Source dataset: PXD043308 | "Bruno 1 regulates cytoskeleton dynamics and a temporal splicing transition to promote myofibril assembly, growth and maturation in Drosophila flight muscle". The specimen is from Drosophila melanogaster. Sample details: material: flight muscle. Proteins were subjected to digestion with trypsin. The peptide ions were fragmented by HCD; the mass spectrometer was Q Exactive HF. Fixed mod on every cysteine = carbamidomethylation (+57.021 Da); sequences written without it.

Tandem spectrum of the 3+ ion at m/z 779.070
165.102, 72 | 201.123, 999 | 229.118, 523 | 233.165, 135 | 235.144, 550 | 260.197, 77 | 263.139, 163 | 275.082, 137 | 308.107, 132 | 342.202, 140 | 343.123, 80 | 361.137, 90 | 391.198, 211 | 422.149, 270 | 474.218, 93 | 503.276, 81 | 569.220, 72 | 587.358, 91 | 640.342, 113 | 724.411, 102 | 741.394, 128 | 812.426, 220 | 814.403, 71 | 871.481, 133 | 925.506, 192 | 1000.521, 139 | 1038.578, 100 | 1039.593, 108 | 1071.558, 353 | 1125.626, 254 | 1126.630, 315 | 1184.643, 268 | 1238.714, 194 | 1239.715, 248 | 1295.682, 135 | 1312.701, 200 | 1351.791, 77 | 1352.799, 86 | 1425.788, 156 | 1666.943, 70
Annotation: {"y2": 260.20, "y6": 724.41, "y7": 871.48, "y8": 1000.52, "y9": 1071.56, "y10": 1184.64, "y11": 1312.70, "y12": 1425.79, "b2": 229.12, "b3": 342.20, "y11-NH3": 1295.68, "a2": 201.12, "int(CN)": 275.08, "int(FC)": 308.11, "int(FCN)": 422.15, "int(FCNF)": 569.22}
Best candidate: DIIFCNFLQIAEFHNNVLK
Estimated confidence: confident
Other candidates: none
Backbone bonds with an ion: 10 of 18; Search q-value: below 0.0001; Species: Drosophila melanogaster; Observed mass: 2334.188 Da